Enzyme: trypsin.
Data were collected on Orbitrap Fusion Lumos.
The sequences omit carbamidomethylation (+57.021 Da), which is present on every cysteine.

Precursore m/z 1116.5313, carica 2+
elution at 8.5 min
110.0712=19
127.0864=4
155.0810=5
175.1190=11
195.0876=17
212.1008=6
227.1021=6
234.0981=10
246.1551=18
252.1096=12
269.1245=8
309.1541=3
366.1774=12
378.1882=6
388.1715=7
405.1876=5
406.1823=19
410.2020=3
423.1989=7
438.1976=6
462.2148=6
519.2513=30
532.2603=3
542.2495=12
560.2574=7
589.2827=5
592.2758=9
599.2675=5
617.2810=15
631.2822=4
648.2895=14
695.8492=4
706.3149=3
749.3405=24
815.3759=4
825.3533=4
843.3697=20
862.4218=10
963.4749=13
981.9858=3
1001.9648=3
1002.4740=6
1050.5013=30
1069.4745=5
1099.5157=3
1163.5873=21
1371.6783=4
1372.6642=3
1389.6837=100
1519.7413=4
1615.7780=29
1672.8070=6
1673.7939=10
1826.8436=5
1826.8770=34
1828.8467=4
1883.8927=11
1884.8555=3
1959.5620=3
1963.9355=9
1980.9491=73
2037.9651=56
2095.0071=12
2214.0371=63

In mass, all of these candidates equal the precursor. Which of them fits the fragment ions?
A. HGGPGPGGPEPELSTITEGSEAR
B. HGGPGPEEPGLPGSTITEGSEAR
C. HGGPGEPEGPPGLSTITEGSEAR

Best fit: A
The b and y ion matches total 24 for A, 16 for B and 18 for C.

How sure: 99%
Ions assigned: 110.07: imm. H; 127.09: internal-GP-CO; 155.08: internal-GP; 175.12: y1; 195.09: b2; 212.10: internal-GGP; 227.10: internal-PE; 234.10: b3-H2O; 246.16: y2; 252.11: b3; 269.12: internal-GGPG; 309.15: internal-GPGP; 366.18: internal-PGPGG; 378.19: a5; 388.17: b5-H2O; 406.18: b5; 438.20: internal-PGGPE; 519.25: y5; 532.26: a7; 542.25: b7-H2O; 560.26: b7; 589.28: a8; 599.27: b8-H2O; 617.28: b8; 648.29: y6; 749.34: y7; 815.38: a10; 825.35: b10-H2O; 843.37: b10; 862.42: y8; 963.47: y9; 1050.50: y10; 1069.47: b12; 1163.59: y11; 1371.68: y13-H2O; 1372.66: y13-NH3; 1389.68: y13; 1615.78: y15; 1672.81: y16; 1826.88: y18; 1883.89: y19; 1963.94: y20-NH3; 1980.95: y20; 2037.97: y21; 2095.01: y22